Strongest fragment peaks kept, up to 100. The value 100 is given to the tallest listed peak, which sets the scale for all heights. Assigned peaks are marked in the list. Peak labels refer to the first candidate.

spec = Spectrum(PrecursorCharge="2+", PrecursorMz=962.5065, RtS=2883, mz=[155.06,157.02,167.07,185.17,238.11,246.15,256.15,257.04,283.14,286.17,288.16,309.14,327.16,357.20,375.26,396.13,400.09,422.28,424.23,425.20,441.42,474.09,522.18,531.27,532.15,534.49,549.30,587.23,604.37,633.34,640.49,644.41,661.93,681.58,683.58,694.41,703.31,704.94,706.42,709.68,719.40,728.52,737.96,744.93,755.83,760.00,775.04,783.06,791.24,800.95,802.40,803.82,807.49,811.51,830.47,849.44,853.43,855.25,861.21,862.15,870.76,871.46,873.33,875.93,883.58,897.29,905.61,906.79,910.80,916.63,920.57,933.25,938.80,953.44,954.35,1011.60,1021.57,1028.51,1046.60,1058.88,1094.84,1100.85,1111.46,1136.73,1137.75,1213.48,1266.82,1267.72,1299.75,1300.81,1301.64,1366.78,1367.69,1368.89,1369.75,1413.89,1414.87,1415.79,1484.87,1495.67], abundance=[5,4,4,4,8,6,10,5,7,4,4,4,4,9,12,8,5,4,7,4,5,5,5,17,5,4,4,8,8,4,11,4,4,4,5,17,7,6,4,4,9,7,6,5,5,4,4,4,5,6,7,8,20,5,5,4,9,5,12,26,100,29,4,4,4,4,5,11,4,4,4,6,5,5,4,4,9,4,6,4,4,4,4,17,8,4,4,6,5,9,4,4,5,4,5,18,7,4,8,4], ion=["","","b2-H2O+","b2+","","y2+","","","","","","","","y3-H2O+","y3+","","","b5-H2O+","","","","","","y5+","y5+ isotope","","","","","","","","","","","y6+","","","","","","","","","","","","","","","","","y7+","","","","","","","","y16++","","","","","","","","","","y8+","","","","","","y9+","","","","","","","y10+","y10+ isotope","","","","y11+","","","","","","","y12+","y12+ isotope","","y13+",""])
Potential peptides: {"IAPGTANYDTLLYGVEVK": "very high"}
Formula: C88H138N20O28; Precursor error: -0.3 ppm; Share of listed intensity explained: 37%; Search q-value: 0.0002; From protein: FAD dependent oxidoreductase (Ccel_1403, B8I1F9); Protein positions: 396-413; Protein's organism: Ruminiclostridium cellulolyticum; Observed mass: 1922.998 Da; Order not fixed by the main ion series: I1-A2, P3-T5, G14-V15, V17-K18

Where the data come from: The sample: organism: Ruminiclostridium cellulolyticum + Desulfovibrio vulgaris + Methanospirillum hungatei + Methanosaeta concilii; strain: H10 + Hildenborough + JF-1 + GP6; material: cells (quad-culture cell pellet); medium: modified VM medium with 10 g/L cellulose. Proteolysis was carried out with trypsin. Fragment spectra were generated by HCD and measured on LTQ Orbitrap Elite. MS2 resolution: low (0.5 m/z tolerance).